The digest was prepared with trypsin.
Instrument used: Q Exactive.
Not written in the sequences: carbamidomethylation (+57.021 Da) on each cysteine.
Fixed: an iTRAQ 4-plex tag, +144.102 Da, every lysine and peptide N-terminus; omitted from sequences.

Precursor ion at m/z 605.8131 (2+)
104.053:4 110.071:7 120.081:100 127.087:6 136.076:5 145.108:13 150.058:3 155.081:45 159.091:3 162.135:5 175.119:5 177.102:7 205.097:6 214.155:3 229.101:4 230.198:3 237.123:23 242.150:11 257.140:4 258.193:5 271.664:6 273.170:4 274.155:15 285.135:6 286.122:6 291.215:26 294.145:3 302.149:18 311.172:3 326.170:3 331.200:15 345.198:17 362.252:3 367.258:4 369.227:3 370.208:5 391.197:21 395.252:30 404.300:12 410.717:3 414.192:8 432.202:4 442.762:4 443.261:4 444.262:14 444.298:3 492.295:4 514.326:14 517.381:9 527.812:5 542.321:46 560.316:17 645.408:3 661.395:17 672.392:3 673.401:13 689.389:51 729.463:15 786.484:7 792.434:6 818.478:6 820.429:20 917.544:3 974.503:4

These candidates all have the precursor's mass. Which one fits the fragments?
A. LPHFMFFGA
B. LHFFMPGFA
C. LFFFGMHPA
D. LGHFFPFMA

B

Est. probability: 99%
Matched peaks: y2 at 237.123; y3 at 294.145; y4 at 391.197; b1 at 258.193; b2 at 395.252; b3 at 542.321; b4 at 689.389; b4++ at 345.198; b5 at 820.429; b5++ at 410.717; b7 at 974.503; a1 at 230.198; a2 at 367.258; a3 at 514.326; a4 at 661.395; a5 at 792.434; internal PG-CO at 127.087; internal PG at 155.081; internal GF-CO at 177.102; internal GF at 205.097; internal MP at 229.101; internal HF-CO at 257.140; internal HF at 285.135; internal MPG at 286.122; internal PGF at 302.149; internal HFF at 432.202; immonium M at 104.053; immonium H at 110.071; immonium F at 120.081; whole tag at 145.108